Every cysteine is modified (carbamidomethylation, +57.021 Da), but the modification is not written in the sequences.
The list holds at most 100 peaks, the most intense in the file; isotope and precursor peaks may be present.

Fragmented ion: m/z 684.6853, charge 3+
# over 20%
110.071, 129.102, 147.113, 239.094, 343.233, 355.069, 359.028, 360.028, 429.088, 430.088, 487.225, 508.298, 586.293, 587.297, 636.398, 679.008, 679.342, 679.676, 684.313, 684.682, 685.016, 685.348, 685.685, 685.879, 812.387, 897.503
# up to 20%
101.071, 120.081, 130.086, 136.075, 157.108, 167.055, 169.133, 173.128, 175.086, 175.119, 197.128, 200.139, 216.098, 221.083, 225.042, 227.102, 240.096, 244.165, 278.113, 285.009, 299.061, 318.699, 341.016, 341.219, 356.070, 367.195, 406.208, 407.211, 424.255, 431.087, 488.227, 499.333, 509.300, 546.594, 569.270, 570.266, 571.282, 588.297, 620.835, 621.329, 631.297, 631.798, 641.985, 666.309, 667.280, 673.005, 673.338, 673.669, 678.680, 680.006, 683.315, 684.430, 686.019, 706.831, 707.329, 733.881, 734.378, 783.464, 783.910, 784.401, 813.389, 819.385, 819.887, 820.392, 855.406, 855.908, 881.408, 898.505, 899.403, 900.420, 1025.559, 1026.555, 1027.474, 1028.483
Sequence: RNTDVPESQQNFHRPVK - confident, 99%
Formula: C87H138N30O28; Error: +2.1 ppm; Share of listed intensity explained: 55%; Bond coverage: 10 of 16; Observed mass: 2051.034 Da; Residues the ladder does not order: R1-D4, P6-E7, S8-Q9, P15-V16
Peak assignments: 147.113 (y1); 343.233 (y3); 499.333 (y4); 636.398 (y5); 318.699 (y5^2); 783.464 (y6); 897.503 (y7); 1025.559 (y8); 620.835 (y10^2); 733.881 (y12^2); 487.225 (b4); 586.293 (b5); 812.387 (b7); 1027.474 (b9); 855.406 (b14^2); 129.102 (y1-H2O); 130.086 (y1-NH3); 569.270 (b5-NH3); 881.408 (b8-H2O); 678.680 (parent-H2O^3); 679.008 (parent-NH3^3); 684.682 (parent^3); 169.133 (int VP-CO); 197.128 (int VP); 216.098 (int NT); 227.102 (int PE); 101.071 (Imm-Q); 110.071 (Imm-H); 120.081 (Imm-F); 488.227 (b4+i); 587.297 (b5+i); 588.297 (b5+2i); 679.342 (parent-NH3^3+i); 679.676 (parent-NH3^3+2i); 680.006 (parent-NH3^3+3i); 685.016 (parent^3+i); 685.348 (parent^3+2i); 685.685 (parent^3+3i); 734.378 (y12^2+i); 813.389 (b7+i); 855.908 (b14^2+i); 898.505 (y7+i); 1026.555 (y8+i); 1028.483 (b9+i)

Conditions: In terms of species, the sample is from Homo sapiens. Recorded for this sample: run type: fraction series; strain: MHCC97H; material: cells; health: hepatocellular carcinoma; method: Q Exactive, data-dependent LC-MS/MS. Fragmentation method: HCD.